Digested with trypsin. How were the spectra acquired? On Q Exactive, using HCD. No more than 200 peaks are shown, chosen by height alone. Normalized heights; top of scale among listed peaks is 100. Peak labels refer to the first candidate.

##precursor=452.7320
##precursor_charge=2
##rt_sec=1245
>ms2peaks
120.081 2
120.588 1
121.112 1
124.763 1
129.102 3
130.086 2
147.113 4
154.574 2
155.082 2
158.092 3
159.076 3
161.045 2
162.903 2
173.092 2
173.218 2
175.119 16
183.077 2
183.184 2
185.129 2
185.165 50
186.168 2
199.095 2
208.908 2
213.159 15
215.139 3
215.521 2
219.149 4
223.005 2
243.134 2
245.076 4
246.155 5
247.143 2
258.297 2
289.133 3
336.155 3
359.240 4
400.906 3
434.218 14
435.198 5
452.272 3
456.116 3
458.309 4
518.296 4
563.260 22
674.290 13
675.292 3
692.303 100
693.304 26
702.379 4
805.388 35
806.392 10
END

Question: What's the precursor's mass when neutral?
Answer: 903.449 Da, the result of (m/z minus 1.00728) times 2.

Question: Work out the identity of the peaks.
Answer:
158.09 → y1-17
175.12 → y1
185.17 → a2
186.17 → a2 13C
213.16 → b2
215.14 → internal LE-28
243.13 → internal LE
289.13 → y2-17
434.22 → y3
563.26 → y4
674.29 → y5-18
675.29 → y5-18 13C
692.30 → y5
693.30 → y5 13C
805.39 → y6
806.39 → y6 13C

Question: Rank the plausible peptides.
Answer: VLEEQMR (confidence 0.99)

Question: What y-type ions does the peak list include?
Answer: y1, y3, y4, y5 and y6.